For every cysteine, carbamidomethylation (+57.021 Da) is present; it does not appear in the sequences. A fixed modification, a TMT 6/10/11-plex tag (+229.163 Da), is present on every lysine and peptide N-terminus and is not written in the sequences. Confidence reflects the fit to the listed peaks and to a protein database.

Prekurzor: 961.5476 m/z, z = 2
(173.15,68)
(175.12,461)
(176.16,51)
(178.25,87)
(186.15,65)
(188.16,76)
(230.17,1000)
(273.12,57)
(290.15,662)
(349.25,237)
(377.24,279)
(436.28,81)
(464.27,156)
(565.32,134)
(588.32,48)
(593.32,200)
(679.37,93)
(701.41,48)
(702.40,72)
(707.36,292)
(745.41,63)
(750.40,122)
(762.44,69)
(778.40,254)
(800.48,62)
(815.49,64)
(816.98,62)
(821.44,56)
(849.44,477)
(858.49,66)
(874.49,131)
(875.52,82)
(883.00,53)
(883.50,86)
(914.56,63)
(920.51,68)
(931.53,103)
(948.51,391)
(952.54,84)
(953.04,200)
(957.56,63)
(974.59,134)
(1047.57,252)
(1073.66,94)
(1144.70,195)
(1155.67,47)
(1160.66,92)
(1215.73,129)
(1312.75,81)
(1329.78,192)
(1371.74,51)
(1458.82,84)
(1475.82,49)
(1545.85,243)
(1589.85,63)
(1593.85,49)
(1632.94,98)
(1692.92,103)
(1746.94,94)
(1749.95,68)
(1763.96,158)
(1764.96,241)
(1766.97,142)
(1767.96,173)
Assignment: FSENAAVVIKDDR - confident, 99%
Elemental formula: C79[13C]8H142N20[15N]2O26 | Theoretical neutral mass: 1921.0675 Da | Precursor mass error: +6.9 ppm | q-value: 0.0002 | Protein: Large ribosomal subunit protein uL14 (rplN, B8G1X6) | Location: 79-91 | Residues whose order the peaks leave open: K10-D11
Marked peaks: y1 175.12, tag ion 230.17, y2-NH3 273.12, y2 290.15, a1 349.25, b1 377.24, a2 436.28, b2 464.27, a3 565.32, int KDD 588.32, b3 593.32, a4 679.37, int IKDD 701.41, b4 707.36, y4-NH3 745.41, a5 750.40, y4 762.44, b5 778.40, b11++ 816.98, a6 821.44, b6 849.44, y5-NH3 858.49, b12++ 874.49, y5 875.52, a7 920.51, b7 948.51, prec-H2O++ 952.54, prec-NH3++ 953.04, y6-NH3 957.56, y6 974.59, b8 1047.57, y7 1073.66, y8 1144.70, b9 1160.66, y9 1215.73, y10-NH3 1312.75, y10 1329.78, y11 1458.82, y12 1545.85, b11 1632.94

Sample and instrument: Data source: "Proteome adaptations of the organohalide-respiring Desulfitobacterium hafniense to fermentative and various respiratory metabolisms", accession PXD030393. Material from Desulfitobacterium hafniense DCB-2 was analysed. Sample conditions: strain: DCB-2; material: cells; extract: OFF-Gel peptide fraction; fraction: 02. Peptides were generated by digestion with trypsin. Instrument = Orbitrap Fusion Lumos; fragmentation = HCD.